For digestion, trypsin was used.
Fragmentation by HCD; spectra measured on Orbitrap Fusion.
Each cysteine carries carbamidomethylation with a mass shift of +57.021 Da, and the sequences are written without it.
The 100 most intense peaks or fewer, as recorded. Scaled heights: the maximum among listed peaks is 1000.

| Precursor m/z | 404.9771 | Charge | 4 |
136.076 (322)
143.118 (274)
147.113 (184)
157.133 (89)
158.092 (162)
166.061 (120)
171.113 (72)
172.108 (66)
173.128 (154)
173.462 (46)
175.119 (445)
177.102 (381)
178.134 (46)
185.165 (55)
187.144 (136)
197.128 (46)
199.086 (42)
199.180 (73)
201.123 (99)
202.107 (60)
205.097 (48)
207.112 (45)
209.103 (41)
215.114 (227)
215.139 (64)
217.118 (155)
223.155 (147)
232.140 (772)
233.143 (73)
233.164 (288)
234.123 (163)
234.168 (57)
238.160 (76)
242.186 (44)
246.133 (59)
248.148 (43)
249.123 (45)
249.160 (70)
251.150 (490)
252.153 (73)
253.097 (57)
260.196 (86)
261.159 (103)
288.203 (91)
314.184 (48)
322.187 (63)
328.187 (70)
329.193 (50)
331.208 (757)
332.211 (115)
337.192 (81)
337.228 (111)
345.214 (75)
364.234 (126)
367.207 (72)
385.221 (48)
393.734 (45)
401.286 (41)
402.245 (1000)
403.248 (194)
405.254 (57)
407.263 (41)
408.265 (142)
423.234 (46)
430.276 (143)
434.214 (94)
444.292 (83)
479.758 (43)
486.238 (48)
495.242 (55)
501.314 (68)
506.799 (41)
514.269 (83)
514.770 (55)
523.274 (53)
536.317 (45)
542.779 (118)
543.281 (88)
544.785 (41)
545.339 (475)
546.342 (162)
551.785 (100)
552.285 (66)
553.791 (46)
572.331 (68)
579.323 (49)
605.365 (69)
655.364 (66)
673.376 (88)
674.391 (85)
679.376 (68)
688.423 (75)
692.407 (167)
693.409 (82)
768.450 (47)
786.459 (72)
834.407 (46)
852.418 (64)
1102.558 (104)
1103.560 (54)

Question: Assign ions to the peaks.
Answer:
402.245 y4
232.140 y2
331.208 y3
251.150 b2
175.119 y1
143.118 internal GL-CO
215.114 y2-NH3
403.248 y4 isotope
158.092 y1-NH3
223.155 a2
187.144 internal TL-CO
364.234 b3
542.779 b11-H2O++
332.211 y3 isotope
1102.558 b11
551.785 b11++
543.281 b11-H2O++ isotope
673.376 b6
514.269 b10-H2O++
337.192 b6++
233.143 y2 isotope
252.153 b2 isotope
786.459 b7
171.113 internal GL
328.187 b6-H2O++
572.331 b5
655.364 b6-H2O
552.285 b11++ isotope
215.139 internal TL
322.187 internal HLA
514.770 b10-H2O++ isotope
1103.560 b11 isotope
523.274 b10++
385.221 y4-NH3
314.184 y3-NH3
768.450 b7-H2O
197.128 internal TL-H2O
423.234 internal LAHT
393.734 b7++
479.758 b9++
209.103 internal AH

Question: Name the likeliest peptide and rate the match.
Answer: LHLAHTLN[+0.9840]GSGLAVGR
Est. probability: 95%